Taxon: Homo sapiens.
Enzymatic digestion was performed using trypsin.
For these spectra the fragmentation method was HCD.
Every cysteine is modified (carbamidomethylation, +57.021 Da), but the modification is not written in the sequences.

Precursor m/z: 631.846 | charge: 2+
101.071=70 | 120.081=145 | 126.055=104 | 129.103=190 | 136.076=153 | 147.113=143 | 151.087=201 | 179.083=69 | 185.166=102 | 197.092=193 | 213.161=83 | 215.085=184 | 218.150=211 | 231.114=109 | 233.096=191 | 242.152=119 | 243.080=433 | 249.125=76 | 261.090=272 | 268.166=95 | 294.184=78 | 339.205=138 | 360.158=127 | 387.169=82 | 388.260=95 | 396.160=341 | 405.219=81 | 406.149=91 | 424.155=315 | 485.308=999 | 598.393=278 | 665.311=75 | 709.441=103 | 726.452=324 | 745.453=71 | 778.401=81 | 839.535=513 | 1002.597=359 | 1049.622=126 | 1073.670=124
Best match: [+42.0106]-M[+15.9949]AYLQIPGIAK, almost certain
Modified residues: acetylation on the N-terminus and oxidation on M1; Molecular formula: C58H95N13O16S; Bond coverage: 8 of 10; Species: Homo sapiens
Fragment annotation: 485.308 [y5], 839.535 [y8], 243.080 [b2-H2O], 1002.597 [y9], 396.160 [a3], 726.452 [y7], 424.155 [b3], 598.393 [y6], 261.090 [b2], 218.150 [y2], 197.092 [b2-CH4SO], 233.096 [a2], 129.103 [y1-H2O], 136.076 [imm. Y], 147.113 [y1], 339.205 [internal QIP], 360.158 [b3-CH4SO], 242.152 [internal LQ], 388.260 [y4], 268.166 [internal IPG], 101.071 [imm. Q]